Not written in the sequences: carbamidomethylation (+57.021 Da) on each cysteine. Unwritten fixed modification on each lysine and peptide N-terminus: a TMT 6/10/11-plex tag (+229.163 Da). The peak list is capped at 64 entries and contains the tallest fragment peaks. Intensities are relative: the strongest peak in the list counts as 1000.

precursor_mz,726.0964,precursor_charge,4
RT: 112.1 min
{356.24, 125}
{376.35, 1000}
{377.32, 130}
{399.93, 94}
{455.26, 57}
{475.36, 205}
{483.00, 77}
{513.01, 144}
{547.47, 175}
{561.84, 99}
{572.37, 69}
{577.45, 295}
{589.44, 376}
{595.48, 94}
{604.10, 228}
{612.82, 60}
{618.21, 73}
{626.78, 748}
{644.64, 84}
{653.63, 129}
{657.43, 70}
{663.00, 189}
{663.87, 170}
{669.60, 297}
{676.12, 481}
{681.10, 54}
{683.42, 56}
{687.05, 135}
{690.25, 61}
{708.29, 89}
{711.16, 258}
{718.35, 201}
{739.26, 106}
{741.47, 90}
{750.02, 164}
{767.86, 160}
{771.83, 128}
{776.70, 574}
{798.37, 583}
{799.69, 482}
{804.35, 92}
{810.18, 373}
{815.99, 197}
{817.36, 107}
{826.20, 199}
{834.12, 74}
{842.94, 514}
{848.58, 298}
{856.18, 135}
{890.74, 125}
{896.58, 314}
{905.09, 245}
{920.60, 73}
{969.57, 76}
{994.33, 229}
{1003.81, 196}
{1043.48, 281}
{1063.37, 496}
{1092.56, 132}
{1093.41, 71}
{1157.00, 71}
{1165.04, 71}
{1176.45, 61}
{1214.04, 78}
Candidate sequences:
* QQDS(ph)QPEEVMDVLEM(ox)VENVK (near certain, 99%)
Formula: C113[13C]8H200N27[15N]2O46PS2; Precursor mass error: -0.9 ppm; Matched intensity: 49%; Cleavages seen: 13 of 19; Source protein: Pinin (PNN, Q9H307); Protein positions: 378-397; Protein's organism: Homo sapiens; Precursor neutral mass: 2900.356 Da
Peak annotations:
{356.24, 125} <?>
{376.35, 1000} <y1>
{377.32, 130} <y1 13C>
{399.93, 94} <?>
{455.26, 57} <?>
{475.36, 205} <y2>
{483.00, 77} <y6 2+>
{513.01, 144} <?>
{547.47, 175} <y7 2+>
{561.84, 99} <?>
{572.37, 69} <y3-NH3>
{577.45, 295} <?>
{589.44, 376} <y3>
{595.48, 94} <?>
{604.10, 228} <y8 2+>
{612.82, 60} <?>
{618.21, 73} <?>
{626.78, 748} <?>
{644.64, 84} <?>
{653.63, 129} <y9 2+>
{657.43, 70} <?>
{663.00, 189} <?>
{663.87, 170} <?>
{669.60, 297} <?>
{676.12, 481} <?>
{681.10, 54} <?>
{683.42, 56} <?>
{687.05, 135} <?>
{690.25, 61} <?>
{708.29, 89} <?>
{711.16, 258} <y10 2+>
{718.35, 201} <y4>
{739.26, 106} <?>
{741.47, 90} <b10 2+>
{750.02, 164} <b11-H3PO4 2+>
{767.86, 160} <?>
{771.83, 128} <?>
{776.70, 574} <y11 2+>
{798.37, 583} <b5-H3PO4 or b11 2+>
{799.69, 482} <b12-H3PO4 2+>
{804.35, 92} <?>
{810.18, 373} <?>
{815.99, 197} <?>
{817.36, 107} <?>
{826.20, 199} <y12 2+>
{834.12, 74} <?>
{842.94, 514} <?>
{848.58, 298} <b12 2+>
{856.18, 135} <b13-H3PO4 2+>
{890.74, 125} <y13 2+>
{896.58, 314} <?>
{905.09, 245} <b13 2+>
{920.60, 73} <b14-H3PO4 2+>
{969.57, 76} <b14 2+>
{994.33, 229} <?>
{1003.81, 196} <y15 2+>
{1043.48, 281} <?>
{1063.37, 496} <?>
{1092.56, 132} <b16 2+>
{1093.41, 71} <?>
{1157.00, 71} <b17 2+>
{1165.04, 71} <b18-H3PO4 2+>
{1176.45, 61} <?>
{1214.04, 78} <b18 2+>

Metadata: Sample origin: Homo sapiens. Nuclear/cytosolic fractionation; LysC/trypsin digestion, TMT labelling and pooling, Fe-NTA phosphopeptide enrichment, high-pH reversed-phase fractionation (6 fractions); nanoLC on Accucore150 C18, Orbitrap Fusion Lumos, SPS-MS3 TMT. Sample conditions: strain: HEK293T; material: cells; extract: phosphopeptide enrichment (Fe-NTA); fraction: 3. Digestion protease: trypsin. The mass spectrometer used was Orbitrap Fusion Lumos, with CID as the fragmentation method. Fragments were measured at unit resolution, so match them within 0.5 m/z.